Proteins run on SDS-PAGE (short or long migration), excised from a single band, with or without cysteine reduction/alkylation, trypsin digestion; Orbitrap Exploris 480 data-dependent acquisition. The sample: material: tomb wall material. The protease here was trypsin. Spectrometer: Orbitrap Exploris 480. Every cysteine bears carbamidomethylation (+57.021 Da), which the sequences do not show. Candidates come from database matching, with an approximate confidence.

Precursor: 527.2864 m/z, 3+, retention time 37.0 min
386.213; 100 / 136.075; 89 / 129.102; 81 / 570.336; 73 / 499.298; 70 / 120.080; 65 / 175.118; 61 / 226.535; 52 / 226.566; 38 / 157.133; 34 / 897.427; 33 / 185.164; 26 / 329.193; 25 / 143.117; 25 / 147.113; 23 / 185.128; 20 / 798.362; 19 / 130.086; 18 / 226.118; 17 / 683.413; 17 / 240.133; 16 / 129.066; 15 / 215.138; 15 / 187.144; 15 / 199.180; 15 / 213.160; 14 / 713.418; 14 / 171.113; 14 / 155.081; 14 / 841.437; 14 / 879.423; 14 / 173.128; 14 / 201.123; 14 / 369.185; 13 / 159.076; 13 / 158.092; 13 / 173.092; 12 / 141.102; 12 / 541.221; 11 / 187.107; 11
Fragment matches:
ion	m/z
y4	386.213
y6	570.336
y5	499.298
y1	175.118
b8	897.427
y3	329.193
b7	798.362
y7	683.413
b2-H2O	240.133
b8-H2O	879.423
y4-NH3	369.185
y1-NH3	158.092
int PQEGE	541.221
Candidate peptides:
1) EKPQEGEVLAIGPGR, probability 50%
2) EKPQEGEVLALGPGR, probability 50%
Measured neutral mass: 1578.837 Da